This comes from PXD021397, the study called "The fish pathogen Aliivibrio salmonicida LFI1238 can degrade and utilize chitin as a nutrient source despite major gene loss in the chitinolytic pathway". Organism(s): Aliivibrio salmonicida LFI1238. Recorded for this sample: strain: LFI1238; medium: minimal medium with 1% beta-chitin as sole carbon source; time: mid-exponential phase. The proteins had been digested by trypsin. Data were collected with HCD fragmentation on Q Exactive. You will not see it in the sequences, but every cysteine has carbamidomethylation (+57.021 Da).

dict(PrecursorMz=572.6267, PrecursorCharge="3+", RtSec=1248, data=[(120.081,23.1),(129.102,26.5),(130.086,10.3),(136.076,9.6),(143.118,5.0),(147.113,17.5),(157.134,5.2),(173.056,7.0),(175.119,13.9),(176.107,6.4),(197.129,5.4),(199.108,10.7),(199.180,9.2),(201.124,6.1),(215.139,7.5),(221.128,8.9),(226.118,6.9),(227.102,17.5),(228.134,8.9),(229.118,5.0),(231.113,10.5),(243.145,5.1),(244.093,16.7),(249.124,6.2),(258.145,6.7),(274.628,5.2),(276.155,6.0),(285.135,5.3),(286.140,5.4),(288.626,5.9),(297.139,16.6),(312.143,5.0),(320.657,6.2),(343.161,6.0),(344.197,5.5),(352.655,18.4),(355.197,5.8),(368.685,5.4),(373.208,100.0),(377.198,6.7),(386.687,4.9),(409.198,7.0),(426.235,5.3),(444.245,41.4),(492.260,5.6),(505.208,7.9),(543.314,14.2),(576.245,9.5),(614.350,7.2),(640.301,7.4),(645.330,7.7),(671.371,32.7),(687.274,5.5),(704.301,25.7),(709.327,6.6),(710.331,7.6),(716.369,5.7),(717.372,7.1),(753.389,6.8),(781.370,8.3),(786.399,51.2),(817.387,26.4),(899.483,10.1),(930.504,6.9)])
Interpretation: NKDM(+15.99)AQLLDGAVAPEK
Reliability: 0.99
Could also be: none
Formula: C72H122N20O26S
Monoisotopic mass: 1714.8560 Da
Precursor mass error: +1.3 ppm
Explained intensity: 71%
Bonds covered: 13 of 15
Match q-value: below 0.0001
Neutral mass: 1714.858 Da
Residues the ladder does not order: N1-K2, D3-M4
Annotation:
- y1, 147.113
- y2, 276.155
- y3, 373.208
- y4, 444.245
- y5, 543.314
- y6, 614.350
- y7, 671.371
- y8, 786.399
- y9, 899.483
- b2, 243.145
- b4, 505.208
- b5, 576.245
- b5++, 288.626
- b6, 704.301
- b6++, 352.655
- b7, 817.387
- b7++, 409.198
- y1-H2O, 129.102
- y1-NH3, 130.086
- y2-H2O, 258.145
- y3-H2O, 355.197
- y4-H2O, 426.235
- b2-NH3, 226.118
- b6-CH4SO, 640.301
- b6-NH3, 687.274
- b7-CH4SO, 753.389
- internal DG, 173.056
- internal PE-CO, 199.108
- internal LD-CO, 201.124
- internal PE, 227.102
- internal GAV, 228.134
- internal LD, 229.118
- internal DGA, 244.093
- internal LDG, 286.140
- internal DGAV, 343.161